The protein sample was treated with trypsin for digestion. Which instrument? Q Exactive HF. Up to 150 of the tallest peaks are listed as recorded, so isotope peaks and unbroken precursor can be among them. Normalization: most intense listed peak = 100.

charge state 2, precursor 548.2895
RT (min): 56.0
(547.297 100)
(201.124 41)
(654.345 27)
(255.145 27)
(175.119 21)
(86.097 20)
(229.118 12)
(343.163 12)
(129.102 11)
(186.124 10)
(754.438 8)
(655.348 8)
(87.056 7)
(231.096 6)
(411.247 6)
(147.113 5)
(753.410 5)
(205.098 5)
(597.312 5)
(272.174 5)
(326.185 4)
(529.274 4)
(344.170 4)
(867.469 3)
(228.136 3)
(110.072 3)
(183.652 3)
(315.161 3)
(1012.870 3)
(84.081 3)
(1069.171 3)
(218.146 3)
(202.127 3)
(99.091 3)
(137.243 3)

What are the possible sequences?
DLNVGWVHR, 99%

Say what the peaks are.
- Imm-L/I, 86.097
- Imm-N, 87.056
- Imm-H, 110.072
- y1, 175.119
- a2, 201.124
- a2 isotope, 202.127
- LN internal, 228.136
- b2, 229.118
- a3, 315.161
- b3, 343.163
- y3, 411.247
- y5, 654.345
- y5 isotope, 655.348
- y6, 753.410
- y7, 867.469